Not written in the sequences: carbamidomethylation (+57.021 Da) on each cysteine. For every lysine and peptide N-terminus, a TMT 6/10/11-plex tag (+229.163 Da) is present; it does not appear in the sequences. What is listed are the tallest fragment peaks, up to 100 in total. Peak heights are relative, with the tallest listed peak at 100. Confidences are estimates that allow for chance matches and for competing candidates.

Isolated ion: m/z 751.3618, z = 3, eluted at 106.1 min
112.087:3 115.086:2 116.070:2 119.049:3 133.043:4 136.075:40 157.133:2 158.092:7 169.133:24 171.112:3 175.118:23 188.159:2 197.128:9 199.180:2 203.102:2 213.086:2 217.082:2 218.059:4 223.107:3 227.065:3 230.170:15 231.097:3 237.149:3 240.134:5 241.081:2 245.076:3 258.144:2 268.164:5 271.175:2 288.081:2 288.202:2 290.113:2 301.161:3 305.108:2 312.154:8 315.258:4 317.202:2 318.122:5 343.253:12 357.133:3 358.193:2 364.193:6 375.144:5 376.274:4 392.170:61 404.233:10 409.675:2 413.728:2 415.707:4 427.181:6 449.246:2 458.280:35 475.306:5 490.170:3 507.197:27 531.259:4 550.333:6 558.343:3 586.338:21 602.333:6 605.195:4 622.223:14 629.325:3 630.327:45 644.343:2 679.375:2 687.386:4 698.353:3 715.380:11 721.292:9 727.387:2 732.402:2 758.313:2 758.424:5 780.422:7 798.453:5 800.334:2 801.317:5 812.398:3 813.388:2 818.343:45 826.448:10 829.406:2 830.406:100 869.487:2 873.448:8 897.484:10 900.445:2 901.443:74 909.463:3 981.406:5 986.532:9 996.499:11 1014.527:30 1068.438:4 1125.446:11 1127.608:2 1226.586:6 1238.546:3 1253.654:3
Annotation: 175.118 [y1 +R] | 392.170 [y3 +GC] | 507.197 [y4 +D] | 622.223 [y5 +D] | 721.292 [y6 +V] | 818.343 [y7 +P] | 409.675 [y7++] | 981.406 [y8 +Y] | 1068.438 [y9 +S] | 1238.546 [y11 +LG] | 343.253 [b1 +L] | 458.280 [b2 +D] | 586.338 [b3 +Q] | 715.380 [b4 +E] | 830.406 [b5 +D] | 901.443 [b6 +A] | 1014.527 [b7 +L] | 1127.608 [b8 +L] | 158.092 [y1-NH3] | 318.122 [y2-NH3] | 375.144 [y3-NH3] | 490.170 [y4-NH3] | 605.195 [y5-NH3] | 800.334 [y7-H2O] | 801.317 [y7-NH3] | 698.353 [b4-NH3] | 812.398 [b5-H2O] | 813.388 [b5-NH3] | 1253.654 [b10-H2O] | 315.258 [a1] | 558.343 [a3] | 687.386 [a4] | 873.448 [a6] | 986.532 [a7] | 169.133 [internal PV-CO] | 171.112 [internal LG] | 197.128 [internal PV] | 217.082 [internal ED-CO] | 218.059 [internal GC] | 227.065 [internal ED-H2O] | 240.134 [internal LGS-H2O] | 245.076 [internal ED] | 258.144 [internal LGS] | 288.081 [internal DDG] | 312.154 [internal PVD] | 427.181 [internal PVDD] | 112.087 [imm R-NH3] | 133.043 [imm C(cam)] | 136.075 [imm Y] | 230.170 [tag ion]
Possible identities:
1. LDQEDALLGSYPVDDGCR, 0.99
Mods: only the fixed ones
Mass error: +0.3 ppm
Share of listed intensity explained: 74%
Protein: Tubulin-folding cofactor B (TBCB, Q99426)
Protein positions: 67-84
Measured neutral mass: 2251.064 Da

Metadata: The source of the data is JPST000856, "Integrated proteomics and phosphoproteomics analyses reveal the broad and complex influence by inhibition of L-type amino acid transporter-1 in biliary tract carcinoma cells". The sample under study is from Homo sapiens. The sample: strain: KKU-100; material: biliary tract cancer cells; extract: whole proteome. The proteins had been digested by trypsin. Acquisition was done on Q Exactive.